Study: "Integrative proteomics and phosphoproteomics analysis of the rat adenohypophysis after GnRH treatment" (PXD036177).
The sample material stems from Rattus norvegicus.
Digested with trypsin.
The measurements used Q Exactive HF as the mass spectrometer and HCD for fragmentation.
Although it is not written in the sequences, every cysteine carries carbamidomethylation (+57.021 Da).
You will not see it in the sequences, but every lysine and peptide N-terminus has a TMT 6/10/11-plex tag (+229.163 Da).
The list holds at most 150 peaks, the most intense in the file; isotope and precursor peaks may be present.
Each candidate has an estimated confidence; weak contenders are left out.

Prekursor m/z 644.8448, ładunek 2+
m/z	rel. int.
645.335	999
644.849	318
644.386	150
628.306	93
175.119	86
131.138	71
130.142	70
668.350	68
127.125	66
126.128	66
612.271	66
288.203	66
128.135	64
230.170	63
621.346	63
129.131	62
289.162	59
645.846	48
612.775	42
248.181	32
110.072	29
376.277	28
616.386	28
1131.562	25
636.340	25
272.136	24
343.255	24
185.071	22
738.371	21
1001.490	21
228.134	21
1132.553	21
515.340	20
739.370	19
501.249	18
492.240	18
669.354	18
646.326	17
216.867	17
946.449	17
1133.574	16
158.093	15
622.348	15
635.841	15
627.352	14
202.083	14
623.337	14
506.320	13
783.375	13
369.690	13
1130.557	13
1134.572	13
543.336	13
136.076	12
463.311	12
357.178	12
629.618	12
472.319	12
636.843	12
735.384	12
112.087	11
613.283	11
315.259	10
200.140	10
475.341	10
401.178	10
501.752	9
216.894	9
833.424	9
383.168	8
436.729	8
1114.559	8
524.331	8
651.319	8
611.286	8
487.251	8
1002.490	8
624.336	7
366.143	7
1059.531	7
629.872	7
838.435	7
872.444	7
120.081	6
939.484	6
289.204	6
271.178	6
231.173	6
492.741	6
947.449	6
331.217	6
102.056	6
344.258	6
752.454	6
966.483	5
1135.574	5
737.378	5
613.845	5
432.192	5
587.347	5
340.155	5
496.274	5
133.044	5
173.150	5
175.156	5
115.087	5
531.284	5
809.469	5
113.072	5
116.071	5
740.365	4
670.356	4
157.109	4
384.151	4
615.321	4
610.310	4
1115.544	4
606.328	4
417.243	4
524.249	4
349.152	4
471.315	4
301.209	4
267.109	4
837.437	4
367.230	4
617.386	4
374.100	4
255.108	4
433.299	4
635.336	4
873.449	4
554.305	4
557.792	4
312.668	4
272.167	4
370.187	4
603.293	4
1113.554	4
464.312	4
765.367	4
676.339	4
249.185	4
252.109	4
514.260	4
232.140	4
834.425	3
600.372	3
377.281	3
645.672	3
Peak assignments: y1 at 175.119, y2 at 288.203, y3 at 417.243, y4 at 554.305, y5 at 668.350, y6 at 783.375, b1 at 343.255, b2 at 506.320, b3 at 621.346, b4 at 735.384, b5 at 872.444, b5^2 at 436.729, b6 at 1001.490, b6^2 at 501.249, b7^2 at 557.792, y1-H2O at 157.109, y1-NH3 at 158.093, y2-NH3 at 271.178, y5-NH3 at 651.319, y6-H2O at 765.367, b6-H2O^2 at 492.240, a1 at 315.259, prec-H2O^2 at 635.841, prec-NH3^2 at 636.340, prec^2 at 644.849, imm. E at 102.056, imm. H at 110.072, imm. R-NH3 at 112.087, imm. Y at 136.076, cleaved tag at 230.170, tag reporter at 126.128, tag reporter at 127.125, tag reporter at 128.135, tag reporter at 129.131, tag reporter at 130.142, tag reporter at 131.138, cleaved tag M+1 at 231.173, y2 M+1 at 289.204, b1 M+1 at 344.258, b6-H2O^2 M+1 at 492.741, b6^2 M+1 at 501.752, b3 M+1 at 622.348, prec-NH3^2 M+1 at 636.843, y5 M+1 at 669.354, y5 M+2 at 670.356, b5 M+1 at 873.449, b6 M+1 at 1002.490
Leading candidate: LYN[+0.9840]NHEIR 0.99
Modified residues: deamidation on N3
Elemental formula: C54[13C]4H90N15[15N]O17
Monoisotopic mass: 1287.6774 Da
Intensity explained: 39%
Bond coverage: 7 of 7
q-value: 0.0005
Precursor neutral mass: 1287.675 Da
Residues whose order the peaks leave open: none